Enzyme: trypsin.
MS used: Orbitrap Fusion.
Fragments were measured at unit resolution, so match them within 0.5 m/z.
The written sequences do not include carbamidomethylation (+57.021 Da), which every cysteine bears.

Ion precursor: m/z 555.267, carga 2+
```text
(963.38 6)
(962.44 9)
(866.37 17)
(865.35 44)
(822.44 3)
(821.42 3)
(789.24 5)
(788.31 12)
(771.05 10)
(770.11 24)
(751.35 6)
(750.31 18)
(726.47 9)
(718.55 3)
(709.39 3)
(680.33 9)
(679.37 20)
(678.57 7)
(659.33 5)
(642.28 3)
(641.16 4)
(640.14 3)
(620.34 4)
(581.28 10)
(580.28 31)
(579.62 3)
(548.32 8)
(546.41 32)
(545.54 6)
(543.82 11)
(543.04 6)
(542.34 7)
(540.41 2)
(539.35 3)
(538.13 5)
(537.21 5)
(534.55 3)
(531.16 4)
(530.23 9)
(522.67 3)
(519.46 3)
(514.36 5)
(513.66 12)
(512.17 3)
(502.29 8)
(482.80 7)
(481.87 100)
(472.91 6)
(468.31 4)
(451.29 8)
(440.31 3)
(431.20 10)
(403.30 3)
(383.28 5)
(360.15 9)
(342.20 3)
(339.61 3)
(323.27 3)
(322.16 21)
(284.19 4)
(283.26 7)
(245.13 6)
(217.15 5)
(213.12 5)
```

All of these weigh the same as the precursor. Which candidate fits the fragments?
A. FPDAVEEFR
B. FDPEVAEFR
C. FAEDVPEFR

A = FPDAVEEFR. Number of matched b and y ions: 14 for A, 9 for B and 7 for C.

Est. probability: 99%
Peaks accounted for:
217.15	a2
245.13	b2
322.16	y2
342.20	b3-H2O
360.15	b3
431.20	b4
451.29	y3
481.87	y8 2+
502.29	a5
512.17	b5-H2O
530.23	b5
531.16	b5 isotope
546.41	parent-H2O 2+
580.28	y4
581.28	y4 isotope
659.33	b6
679.37	y5
680.33	y5 isotope
750.31	y6
751.35	y6 isotope
788.31	b7
789.24	b7 isotope
865.35	y7
866.37	y7 isotope
962.44	y8
963.38	y8 isotope